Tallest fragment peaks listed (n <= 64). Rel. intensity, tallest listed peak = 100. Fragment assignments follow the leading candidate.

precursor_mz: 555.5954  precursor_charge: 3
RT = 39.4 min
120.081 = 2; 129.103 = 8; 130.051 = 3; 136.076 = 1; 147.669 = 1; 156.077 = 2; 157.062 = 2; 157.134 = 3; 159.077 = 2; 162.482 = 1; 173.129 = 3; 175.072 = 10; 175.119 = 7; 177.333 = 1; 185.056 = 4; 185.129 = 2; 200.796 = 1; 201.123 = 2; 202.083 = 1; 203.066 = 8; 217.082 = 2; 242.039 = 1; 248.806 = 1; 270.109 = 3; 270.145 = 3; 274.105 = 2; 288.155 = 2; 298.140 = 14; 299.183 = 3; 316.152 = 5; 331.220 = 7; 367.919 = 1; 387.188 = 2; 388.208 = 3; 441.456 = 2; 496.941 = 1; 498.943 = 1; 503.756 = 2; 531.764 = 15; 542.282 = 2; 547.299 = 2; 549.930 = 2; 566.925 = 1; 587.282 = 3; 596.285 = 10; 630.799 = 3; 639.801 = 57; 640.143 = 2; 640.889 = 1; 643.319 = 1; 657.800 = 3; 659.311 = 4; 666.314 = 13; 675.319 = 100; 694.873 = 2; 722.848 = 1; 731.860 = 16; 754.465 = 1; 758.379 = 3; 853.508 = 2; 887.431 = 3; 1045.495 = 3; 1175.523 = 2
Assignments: 175.119 y1, 331.220 y2, 547.299 y4, 388.208 y6++, 531.764 y9++, 596.285 y10++, 639.801 y11++, 675.319 y12++, 731.860 y13++, 203.066 b2, 316.152 b3, 387.188 b4, 659.311 y5-NH3, 758.379 y6-NH3, 887.431 y7-NH3, 1045.495 y9-NH3, 587.282 y10-H2O++, 630.799 y11-H2O++, 666.314 y12-H2O++, 185.056 b2-H2O, 298.140 b3-H2O, 175.072 a2, 288.155 a3, 157.134 IA-CO internal, 159.077 AS internal, 173.129 SI-CO internal, 185.129 IA internal, 201.123 SI internal, 217.082 SE internal, 274.105 SEG internal
Proposed peptide: DSIASEGTEVESERR
Estimated confidence: 0.99
Not ruled out: none
Mods: none
Molecular formula: C65H109N21O30
Theoretical neutral mass: 1663.7649 Da
Matched intensity: 83%
Bond coverage: 9 of 14
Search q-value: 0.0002
Protein's organism: Trichoplusia ni
Measured neutral mass: 1663.764 Da

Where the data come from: Species sampled: Trichoplusia ni. Conditions of this sample: strain: High Five cells; material: purified recombinant human UBR4/KCMF1/CALM1 complex with copurified insect proteins; extract: HisTrap affinity and size-exclusion purification. Protein cleavage by Asp-N. Instrument: Orbitrap Exploris 480; fragmentation: HCD.